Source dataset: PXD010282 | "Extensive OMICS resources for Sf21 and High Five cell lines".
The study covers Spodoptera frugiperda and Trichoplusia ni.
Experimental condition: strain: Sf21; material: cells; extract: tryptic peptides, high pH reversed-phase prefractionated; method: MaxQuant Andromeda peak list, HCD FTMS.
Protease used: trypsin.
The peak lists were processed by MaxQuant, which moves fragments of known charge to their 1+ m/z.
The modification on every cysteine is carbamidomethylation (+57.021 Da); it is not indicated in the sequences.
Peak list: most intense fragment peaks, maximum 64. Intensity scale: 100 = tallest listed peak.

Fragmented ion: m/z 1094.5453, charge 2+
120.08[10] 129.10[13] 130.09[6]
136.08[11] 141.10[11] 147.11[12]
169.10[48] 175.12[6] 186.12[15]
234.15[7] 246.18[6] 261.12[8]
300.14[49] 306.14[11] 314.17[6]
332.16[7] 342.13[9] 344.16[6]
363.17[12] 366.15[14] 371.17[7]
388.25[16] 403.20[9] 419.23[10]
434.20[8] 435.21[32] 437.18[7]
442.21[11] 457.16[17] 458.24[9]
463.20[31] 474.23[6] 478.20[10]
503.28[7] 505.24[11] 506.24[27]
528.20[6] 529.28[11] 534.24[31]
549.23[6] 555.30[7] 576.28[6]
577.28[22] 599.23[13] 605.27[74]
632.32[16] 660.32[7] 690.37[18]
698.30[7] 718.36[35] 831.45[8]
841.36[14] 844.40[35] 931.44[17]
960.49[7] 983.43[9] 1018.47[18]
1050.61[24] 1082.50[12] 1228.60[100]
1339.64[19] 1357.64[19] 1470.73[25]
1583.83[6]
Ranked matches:
1. PAMYAALLEPLSSPDEDAAVK - 99%
Modifications: none | Formula: C97H154N22O33S | Mass error: -0.4 ppm | Explained intensity: 76% | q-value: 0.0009 | Order not fixed by the main ion series: P1-A2, P10-L11, P14-D15
Identified fragments: 147.11 (y1+), 246.18 (y2+), 388.25 (y4+), 503.28 (y5+), 632.32 (y6+), 844.40 (y8+), 931.44 (y9+), 1018.47 (y10+), 1228.60 (y12+), 1357.64 (y13+), 1470.73 (y14+), 1583.83 (y15+), 169.10 (b2+), 300.14 (b3+), 463.20 (b4+), 534.24 (b5+), 605.27 (b6+), 718.36 (b7+), 831.45 (b8+), 960.49 (b9+), 129.10 (y1-H2O+), 130.09 (y1-NH3+), 1339.64 (y13-H2O+), 141.10 (a2+), 435.21 (a4+), 506.24 (a5+), 577.28 (a6+), 690.37 (a7+), 306.14 (internal YAA), 342.13 (internal PDE), 366.15 (internal AMY), 419.23 (internal YAAL), 437.18 (internal AMYA), 457.16 (internal PDED), 528.20 (internal PDEDA), 599.23 (internal PDEDAA), 136.08 (Y immonium)